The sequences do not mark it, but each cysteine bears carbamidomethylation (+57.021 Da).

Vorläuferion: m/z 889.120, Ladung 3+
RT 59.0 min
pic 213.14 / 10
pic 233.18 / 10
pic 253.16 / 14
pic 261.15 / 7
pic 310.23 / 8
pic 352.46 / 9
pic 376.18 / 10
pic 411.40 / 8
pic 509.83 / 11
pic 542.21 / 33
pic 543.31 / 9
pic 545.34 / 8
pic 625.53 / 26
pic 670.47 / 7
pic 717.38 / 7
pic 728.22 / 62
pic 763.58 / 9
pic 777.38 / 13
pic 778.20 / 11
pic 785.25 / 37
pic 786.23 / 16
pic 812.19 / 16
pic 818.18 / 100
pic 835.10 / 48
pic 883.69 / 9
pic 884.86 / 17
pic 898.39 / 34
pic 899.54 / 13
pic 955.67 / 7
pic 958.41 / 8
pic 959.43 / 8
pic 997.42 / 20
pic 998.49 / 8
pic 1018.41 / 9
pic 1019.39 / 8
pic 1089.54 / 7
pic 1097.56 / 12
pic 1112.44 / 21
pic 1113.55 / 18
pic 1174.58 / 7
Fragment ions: 542.21: y4+, 728.22: y6+ +AD, 785.25: y7+ +G, 898.39: y8+ +L, 997.42: y9+ +V, 1112.44: y10+ +D, 625.53: y11++ +H, 717.38: y13++ +AL, 818.18: y21+++, 777.38: b13++, 835.10: b14++ +D, 884.86: b15++ +V, 670.47: b18+++ +LGA, 1089.54: a9+, 543.31: y4+ isotope, 786.23: y7+ isotope, 899.54: y8+ isotope, 998.49: y9+ isotope, 1113.55: y10+ isotope
Assignment: VDPYLRPLYDALHDVLGADHTER
Assignment confidence: fairly confident, 90%
Intensity explained: 71% | From protein: PhoH-like protein (phoH, P46343) | Organism: Bacillus subtilis | Precursor neutral mass: 2664.338 Da | Residues the ladder does not order: V1-D2, P3-D10, A11-L12, H20-R23

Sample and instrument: Sample from Bacillus subtilis subsp. subtilis NCIB 3610 = ATCC 6051 = DSM 10. The sample: strain: NCIB 3610; material: pellicle biofilm cells; time: 28 h. The proteins were cleaved with trypsin. For these spectra the fragmentation method was HCD. The fragment scans are low resolution (about ±0.5 m/z).